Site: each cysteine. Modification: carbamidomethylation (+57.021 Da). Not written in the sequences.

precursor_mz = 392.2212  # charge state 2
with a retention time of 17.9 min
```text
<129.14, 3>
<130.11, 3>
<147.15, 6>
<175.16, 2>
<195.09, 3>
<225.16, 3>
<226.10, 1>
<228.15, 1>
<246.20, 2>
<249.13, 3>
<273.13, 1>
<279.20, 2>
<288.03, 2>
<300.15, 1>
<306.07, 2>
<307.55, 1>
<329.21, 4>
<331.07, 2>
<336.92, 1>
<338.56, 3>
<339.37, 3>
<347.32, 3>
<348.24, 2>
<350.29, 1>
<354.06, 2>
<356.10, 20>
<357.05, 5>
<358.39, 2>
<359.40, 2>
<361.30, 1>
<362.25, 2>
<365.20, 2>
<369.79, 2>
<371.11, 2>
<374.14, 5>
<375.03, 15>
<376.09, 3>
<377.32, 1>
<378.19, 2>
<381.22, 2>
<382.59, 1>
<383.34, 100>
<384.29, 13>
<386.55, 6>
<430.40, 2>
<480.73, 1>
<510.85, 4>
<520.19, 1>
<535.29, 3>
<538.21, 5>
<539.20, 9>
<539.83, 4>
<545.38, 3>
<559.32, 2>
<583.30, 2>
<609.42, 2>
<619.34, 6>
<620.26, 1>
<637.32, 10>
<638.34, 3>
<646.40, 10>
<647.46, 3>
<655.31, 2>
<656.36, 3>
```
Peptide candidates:
1. HSEALVK (confidence 0.99)
Mods: none; Monoisotopic mass: 782.4287 Da; Intensity explained: 49%; Cleavages seen: 4 of 6; Organism: Escherichia coli; Neutral mass: 782.428 Da
Marked peaks:
mz,ion
383.34,prec-H2O++
646.40,y6+
637.32,b6+
147.15,y1+
619.34,b6-H2O+
538.21,b5+
647.46,y6+ isotope
638.34,b6+ isotope
225.16,b2+
130.11,y1-NH3+
129.14,y1-H2O+
559.32,y5+
620.26,b6-H2O+ isotope

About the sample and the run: The material is from Escherichia coli. Experimental condition: method: C18 nanoLC, Orbitrap Fusion Lumos, positive mode, DDA CID. Protease for the digest: trypsin. Fragmented by CID. Low-resolution MS/MS; allow 0.5 m/z on fragment masses.